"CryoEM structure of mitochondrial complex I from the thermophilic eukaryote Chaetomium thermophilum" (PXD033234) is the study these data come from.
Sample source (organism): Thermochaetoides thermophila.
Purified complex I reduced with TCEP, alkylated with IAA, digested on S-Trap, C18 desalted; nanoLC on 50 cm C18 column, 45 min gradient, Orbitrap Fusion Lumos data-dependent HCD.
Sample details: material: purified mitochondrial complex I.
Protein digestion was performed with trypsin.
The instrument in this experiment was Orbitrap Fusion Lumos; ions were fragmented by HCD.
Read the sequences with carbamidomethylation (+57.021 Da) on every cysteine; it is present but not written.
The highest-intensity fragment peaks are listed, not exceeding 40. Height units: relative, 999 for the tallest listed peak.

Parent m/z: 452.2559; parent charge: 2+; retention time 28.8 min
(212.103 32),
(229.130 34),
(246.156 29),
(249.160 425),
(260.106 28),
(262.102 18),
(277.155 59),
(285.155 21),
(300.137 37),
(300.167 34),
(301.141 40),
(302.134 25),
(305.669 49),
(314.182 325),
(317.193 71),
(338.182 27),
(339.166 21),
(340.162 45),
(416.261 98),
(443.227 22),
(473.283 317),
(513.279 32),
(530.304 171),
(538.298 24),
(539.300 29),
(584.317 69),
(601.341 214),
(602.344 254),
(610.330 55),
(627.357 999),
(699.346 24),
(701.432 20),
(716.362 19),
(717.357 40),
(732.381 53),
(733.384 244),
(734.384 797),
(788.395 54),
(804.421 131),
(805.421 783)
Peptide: YLPNQLR (80%)
Precursor neutral mass: 902.497 Da
Fragment matches:
ion	m/z
a2+	249.160
b2+	277.155
y5-NH3++	305.669
y5++	314.182
int. PNQ	340.162
y3+	416.261
y4-NH3+	513.279
y4+	530.304
y5-NH3+	610.330
y5+	627.357